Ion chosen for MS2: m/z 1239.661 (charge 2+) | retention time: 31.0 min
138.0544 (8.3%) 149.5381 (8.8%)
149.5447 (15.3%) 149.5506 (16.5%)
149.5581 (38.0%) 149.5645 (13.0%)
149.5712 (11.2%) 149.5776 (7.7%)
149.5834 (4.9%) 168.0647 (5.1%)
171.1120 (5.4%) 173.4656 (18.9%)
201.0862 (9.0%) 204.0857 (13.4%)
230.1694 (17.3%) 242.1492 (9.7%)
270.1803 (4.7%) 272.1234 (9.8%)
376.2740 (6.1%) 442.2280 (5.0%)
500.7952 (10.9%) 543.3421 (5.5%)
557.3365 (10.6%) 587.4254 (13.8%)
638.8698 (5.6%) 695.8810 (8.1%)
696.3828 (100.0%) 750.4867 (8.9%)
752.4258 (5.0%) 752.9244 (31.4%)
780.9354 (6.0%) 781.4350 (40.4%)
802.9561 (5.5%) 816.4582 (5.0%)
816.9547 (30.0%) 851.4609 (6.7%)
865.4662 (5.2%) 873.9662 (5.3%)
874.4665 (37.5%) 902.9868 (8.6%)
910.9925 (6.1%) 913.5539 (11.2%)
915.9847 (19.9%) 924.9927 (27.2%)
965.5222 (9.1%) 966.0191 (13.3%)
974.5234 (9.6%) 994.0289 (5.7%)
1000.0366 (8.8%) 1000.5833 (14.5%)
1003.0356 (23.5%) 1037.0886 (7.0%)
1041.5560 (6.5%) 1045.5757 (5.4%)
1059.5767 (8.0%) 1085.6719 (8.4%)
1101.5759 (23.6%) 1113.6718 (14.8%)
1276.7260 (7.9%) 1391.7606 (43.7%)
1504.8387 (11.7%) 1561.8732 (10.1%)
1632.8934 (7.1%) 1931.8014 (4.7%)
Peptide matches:
#1 (+229.16)-K(+229.16)YYSIYDLGAN(+0.98)TVGLAEAA (0.99)
Protein: Aspartic-type endopeptidase-like protein (CTHT_0016370, G0S288)
Protein's organism: Chaetomium thermophilum
Order not fixed by the main ion series: A16-A19
Fragment matches:
mz,ion
171.1120,LG internal
201.0862,AE internal
230.1694,whole tag
242.1492,LGA internal
270.1803,VGL internal
272.1234,y3-H2O
587.4254,b1
750.4867,b2
781.4350,b9(2+)
816.9547,b10(2+)
865.4662,b11-H2O(2+)
874.4665,b11(2+)
913.5539,b3
915.9847,b12-H2O(2+)
924.9927,b12(2+)
965.5222,b13-H2O(2+)
966.0191,b13-NH3(2+)
974.5234,b13(2+)
994.0289,b14-H2O(2+)
1000.5833,b4
1003.0356,b14(2+)
1059.5767,b15(2+)
1085.6719,a5
1113.6718,b5
1276.7260,b6
1391.7606,b7
1504.8387,b8
1561.8732,b9
1632.8934,b10

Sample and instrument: organism=Thermochaetoides thermophila. Conditions of this sample: strain: CGMCC 3.17990; material: mycelium; medium: CCM medium; time: 3 days growth; temperature: 30, 50 and 55 °C mixed in one TMT set; fraction: 1. Protein cleavage by trypsin. Instrument: Q Exactive Plus, HCD.